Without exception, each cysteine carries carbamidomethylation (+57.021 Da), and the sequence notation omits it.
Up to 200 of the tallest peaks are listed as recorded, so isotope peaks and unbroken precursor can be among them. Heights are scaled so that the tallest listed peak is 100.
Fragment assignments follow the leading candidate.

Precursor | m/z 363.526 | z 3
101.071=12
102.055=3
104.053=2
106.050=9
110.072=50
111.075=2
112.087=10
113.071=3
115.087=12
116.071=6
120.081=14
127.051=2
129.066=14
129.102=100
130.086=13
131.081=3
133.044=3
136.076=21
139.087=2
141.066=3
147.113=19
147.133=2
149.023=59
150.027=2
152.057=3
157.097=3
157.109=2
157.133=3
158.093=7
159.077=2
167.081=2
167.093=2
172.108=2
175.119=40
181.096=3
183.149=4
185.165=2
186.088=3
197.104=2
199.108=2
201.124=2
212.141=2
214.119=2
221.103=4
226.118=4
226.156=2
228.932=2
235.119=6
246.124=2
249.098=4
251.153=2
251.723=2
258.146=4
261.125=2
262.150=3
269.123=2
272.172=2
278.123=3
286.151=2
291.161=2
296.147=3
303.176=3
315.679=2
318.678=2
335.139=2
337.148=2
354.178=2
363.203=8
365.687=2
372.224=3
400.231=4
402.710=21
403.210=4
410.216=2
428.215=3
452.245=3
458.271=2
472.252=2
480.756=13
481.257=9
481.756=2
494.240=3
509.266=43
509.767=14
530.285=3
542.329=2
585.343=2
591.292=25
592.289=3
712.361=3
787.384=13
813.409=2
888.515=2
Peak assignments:
  175.119 y1+
  494.240 y4+
  591.292 y5+
  296.147 y5++
  402.710 y7++
  452.245 y8++
  480.756 y9++
  509.266 y10++
  129.066 b2+
  186.088 b3+
  157.109 y1-H2O+
  365.687 y6-NH3++
  787.384 y7-NH3+
  101.071 a2+
  158.093 a3+
  214.119 int. GGV
  104.053 Imm-M
  112.087 Imm-R-NH3
  403.210 y7++ isotope
  481.257 y9++ isotope
  481.756 y9++ 2nd isotope
  509.767 y10++ isotope
Possible sequences: {"AGGVGRPTSMR": "99%"}
Chemical formula: C43H77N17O14S; Monoisotopic mass: 1087.5557 Da; Share of listed intensity explained: 35%; Bonds covered: 7 of 10; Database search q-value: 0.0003; Protein match: Myosin chain-like-1 protein (mcl-1, Q1K6U1); Neutral mass: 1087.556 Da

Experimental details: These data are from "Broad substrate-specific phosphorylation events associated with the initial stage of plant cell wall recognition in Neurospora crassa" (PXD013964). The origin of the sample is Neurospora crassa. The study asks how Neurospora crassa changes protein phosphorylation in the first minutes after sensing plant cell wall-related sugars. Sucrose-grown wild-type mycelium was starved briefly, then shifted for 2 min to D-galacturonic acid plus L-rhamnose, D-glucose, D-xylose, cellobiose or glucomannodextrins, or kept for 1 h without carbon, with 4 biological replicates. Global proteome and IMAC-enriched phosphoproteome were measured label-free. Conditions of this sample: strain: FGSC 2489; genotype: wild type; medium: Vogel's salts, pre-grown on 2% sucrose; treatment: glucomannodextrins; dose: 2 mM; time: 2 minute. Digestion of the proteins employed trypsin. Instrument of acquisition: Q Exactive.